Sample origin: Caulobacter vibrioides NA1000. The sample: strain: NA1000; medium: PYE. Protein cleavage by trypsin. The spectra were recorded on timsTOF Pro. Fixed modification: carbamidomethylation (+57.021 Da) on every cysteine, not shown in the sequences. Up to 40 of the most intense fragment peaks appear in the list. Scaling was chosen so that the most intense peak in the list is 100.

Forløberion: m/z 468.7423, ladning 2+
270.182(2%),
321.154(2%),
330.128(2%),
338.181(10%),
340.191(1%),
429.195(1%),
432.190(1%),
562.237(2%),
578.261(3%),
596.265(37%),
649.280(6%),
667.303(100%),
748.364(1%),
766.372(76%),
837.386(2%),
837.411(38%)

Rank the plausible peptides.
* VAVAEEYR: firm

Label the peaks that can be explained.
{"y2": 338.181, "y4": 596.265, "y5": 667.303, "y6": 766.372, "y7": 837.411, "b3": 270.182, "y2-NH3": 321.154, "y4-H2O": 578.261, "y6-H2O": 748.364, "int(AEE)": 330.128, "int(VAEE)": 429.195}

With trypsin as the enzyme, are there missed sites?
None present.